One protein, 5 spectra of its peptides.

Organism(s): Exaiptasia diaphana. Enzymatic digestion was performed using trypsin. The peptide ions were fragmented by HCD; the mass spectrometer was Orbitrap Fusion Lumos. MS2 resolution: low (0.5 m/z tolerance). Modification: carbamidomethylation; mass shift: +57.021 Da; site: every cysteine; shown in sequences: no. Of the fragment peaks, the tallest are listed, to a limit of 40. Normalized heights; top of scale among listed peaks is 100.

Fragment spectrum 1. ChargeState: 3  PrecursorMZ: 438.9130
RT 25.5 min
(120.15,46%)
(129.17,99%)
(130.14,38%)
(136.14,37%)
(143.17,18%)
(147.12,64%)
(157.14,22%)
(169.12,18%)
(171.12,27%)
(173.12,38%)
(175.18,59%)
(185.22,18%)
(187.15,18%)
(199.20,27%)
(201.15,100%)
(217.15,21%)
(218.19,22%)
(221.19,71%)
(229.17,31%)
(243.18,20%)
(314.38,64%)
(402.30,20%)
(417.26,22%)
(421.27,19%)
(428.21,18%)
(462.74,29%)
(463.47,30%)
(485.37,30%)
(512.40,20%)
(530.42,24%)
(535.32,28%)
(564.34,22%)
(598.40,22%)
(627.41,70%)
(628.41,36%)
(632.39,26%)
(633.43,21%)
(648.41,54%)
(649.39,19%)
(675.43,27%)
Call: SSTDPTKLGPLAK
How sure: 99%
Not ruled out: none in contention
Peak labels:
147.12 y_1
218.19 y_2
428.21 y_4
485.37 y_5
598.40 y_6
462.74 y_9++
175.18 b_2
129.17 y_1-H2O
157.14 b_2-H2O
243.18 y_7+++ or y_5++

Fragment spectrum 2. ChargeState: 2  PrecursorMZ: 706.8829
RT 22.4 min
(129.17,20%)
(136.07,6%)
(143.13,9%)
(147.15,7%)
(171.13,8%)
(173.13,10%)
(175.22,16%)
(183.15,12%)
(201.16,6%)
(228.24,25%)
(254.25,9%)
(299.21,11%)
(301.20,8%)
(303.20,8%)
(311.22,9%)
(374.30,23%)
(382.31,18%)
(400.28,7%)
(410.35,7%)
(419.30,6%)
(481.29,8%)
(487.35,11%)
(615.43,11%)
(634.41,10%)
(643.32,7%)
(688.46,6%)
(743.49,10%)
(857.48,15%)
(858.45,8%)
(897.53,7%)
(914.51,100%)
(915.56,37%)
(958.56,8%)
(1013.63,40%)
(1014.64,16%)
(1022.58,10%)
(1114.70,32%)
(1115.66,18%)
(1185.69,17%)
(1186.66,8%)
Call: GAVATVGNQQIAQR
How sure: 99%
Not ruled out: none in contention
Peak labels:
175.22 y_1
303.20 y_2
374.30 y_3
487.35 y_4
615.43 y_5
743.49 y_6
857.48 y_7
914.51 y_8
1013.63 y_9
1114.70 y_10
1185.69 y_11
129.17 b_2
228.24 b_3
299.21 b_4
400.28 b_5
897.53 y_8-NH3
382.31 b_5-H2O
481.29 b_6-H2O
1022.58 b_11-NH3
858.45 y_7 iso1
915.56 y_8 iso1
1014.64 y_9 iso1
1115.66 y_10 iso1
1186.66 y_11 iso1

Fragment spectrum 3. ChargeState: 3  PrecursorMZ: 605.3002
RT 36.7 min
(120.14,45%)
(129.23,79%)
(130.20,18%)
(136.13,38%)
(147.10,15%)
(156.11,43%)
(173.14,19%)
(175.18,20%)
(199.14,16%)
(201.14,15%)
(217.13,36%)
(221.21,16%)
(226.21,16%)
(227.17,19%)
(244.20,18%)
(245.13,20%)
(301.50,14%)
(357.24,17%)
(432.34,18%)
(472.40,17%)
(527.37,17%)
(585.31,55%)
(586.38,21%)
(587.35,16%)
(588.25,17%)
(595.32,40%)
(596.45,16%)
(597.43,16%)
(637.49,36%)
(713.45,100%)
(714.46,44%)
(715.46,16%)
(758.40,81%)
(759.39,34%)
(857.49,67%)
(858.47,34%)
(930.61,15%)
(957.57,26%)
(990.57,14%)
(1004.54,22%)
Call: IREADQPFVYYQER
How sure: 99%
Not ruled out: none in contention
Peak labels:
175.18 y_1
432.34 y_3
595.32 y_4
758.40 y_5
857.49 y_6
1004.54 y_7
585.31 b_5
713.45 b_6
357.24 b_6++
957.57 b_8
120.14 Imm-F
136.13 Imm-Y
586.38 b_5 iso1
596.45 y_4 iso1
714.46 b_6 iso1
759.39 y_5 iso1
858.47 y_6 iso1

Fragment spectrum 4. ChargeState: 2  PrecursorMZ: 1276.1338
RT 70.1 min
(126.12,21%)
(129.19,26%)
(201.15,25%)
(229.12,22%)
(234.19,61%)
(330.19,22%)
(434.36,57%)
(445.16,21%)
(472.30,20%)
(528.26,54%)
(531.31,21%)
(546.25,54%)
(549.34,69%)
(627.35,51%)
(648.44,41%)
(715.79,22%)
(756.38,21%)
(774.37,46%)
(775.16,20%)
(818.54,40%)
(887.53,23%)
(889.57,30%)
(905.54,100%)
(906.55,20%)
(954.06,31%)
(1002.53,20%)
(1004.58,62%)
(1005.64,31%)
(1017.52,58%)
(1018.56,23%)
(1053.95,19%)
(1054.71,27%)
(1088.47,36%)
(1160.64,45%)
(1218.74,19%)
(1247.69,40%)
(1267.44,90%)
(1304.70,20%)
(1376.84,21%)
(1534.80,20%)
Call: DLTDTVEKDASESGVVSGLVDSISK
How sure: 99%
Not ruled out: none in contention
Peak labels:
234.19 y_2
434.36 y_4
549.34 y_5
648.44 y_6
818.54 y_8
905.54 y_9
1004.58 y_10
1160.64 y_12
1247.69 y_13
1376.84 y_14
1534.80 y_16
889.57 y_18++
954.06 y_19++
1053.95 y_21++
1218.74 y_24++
229.12 b_2
330.19 b_3
445.16 b_4
546.25 b_5
774.37 b_7
1017.52 b_9
1088.47 b_10
1304.70 b_12
129.19 y_1-H2O
531.31 y_5-H2O
887.53 y_9-H2O
528.26 b_5-H2O
627.35 b_6-H2O
756.38 b_7-H2O
201.15 a_2
1267.44 parent-H2O++
906.55 y_9 iso1
1005.64 y_10 iso1
1018.56 b_9 iso1

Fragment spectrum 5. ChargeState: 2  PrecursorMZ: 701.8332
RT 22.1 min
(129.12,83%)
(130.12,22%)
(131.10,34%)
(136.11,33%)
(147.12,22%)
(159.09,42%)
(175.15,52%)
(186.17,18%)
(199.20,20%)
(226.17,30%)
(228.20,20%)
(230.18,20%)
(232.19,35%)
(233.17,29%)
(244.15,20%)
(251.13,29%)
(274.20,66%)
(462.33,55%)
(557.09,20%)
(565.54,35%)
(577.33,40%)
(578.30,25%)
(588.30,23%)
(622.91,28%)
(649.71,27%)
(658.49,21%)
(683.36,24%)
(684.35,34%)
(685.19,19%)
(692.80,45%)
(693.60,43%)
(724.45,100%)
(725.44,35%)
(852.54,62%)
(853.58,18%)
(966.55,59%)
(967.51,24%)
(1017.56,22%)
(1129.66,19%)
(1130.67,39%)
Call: SADYNKFDSTVR
How sure: 99%
Not ruled out: none in contention
Peak labels:
175.15 y_1
274.20 y_2
462.33 y_4
577.33 y_5
724.45 y_6
852.54 y_7
966.55 y_8
1129.66 y_9
622.91 y_10++
658.49 y_11++
159.09 b_2
131.10 a_2
565.54 y_9++ or b_10++
692.80 parent-H2O++
136.11 Imm-Y
725.44 y_6 iso1
853.58 y_7 iso1
967.51 y_8 iso1

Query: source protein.
Talin (A0A913YQ65).